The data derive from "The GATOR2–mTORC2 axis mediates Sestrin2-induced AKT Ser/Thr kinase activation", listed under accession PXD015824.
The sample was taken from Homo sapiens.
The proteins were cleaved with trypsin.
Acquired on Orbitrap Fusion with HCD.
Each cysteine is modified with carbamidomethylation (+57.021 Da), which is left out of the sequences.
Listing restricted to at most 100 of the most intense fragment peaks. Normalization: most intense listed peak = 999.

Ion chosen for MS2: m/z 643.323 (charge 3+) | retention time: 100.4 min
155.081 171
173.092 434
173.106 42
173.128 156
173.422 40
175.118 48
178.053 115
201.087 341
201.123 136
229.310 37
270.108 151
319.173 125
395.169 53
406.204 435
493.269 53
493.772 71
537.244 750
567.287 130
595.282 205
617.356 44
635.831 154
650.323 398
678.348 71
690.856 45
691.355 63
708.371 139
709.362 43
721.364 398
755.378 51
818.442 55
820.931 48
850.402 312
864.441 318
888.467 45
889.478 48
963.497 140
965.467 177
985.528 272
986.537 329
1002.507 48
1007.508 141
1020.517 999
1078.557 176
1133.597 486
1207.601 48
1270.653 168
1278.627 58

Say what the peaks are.
175.118 y1 +R | 319.173 y3 +SG | 406.204 y4 +S | 537.244 y5 +M | 650.323 y6 +L | 721.364 y7 +A | 850.402 y8 +E | 963.497 y9 +L | 1020.517 y10 +G | 1133.597 y11 +L | 1270.653 y12 +H | 635.831 y12^2+ | 820.931 y15^2+ +LEQ | 864.441 y16^2+ +S | 201.087 b2 +AE | 965.467 b9 | 1078.557 b10 +L | 1207.601 b11 +E | 1278.627 b12 +A | 1002.507 y10-H2O | 690.856 y13-H2O^2+ | 691.355 y13-NH3^2+ | 755.378 y14-H2O^2+ | 270.108 b3-H2O | 173.092 a2 | 173.128 internal SL-CO | 201.123 internal SL | 395.169 internal EQH

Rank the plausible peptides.
AESLEQHLGLEALMSSGR, probability 0.99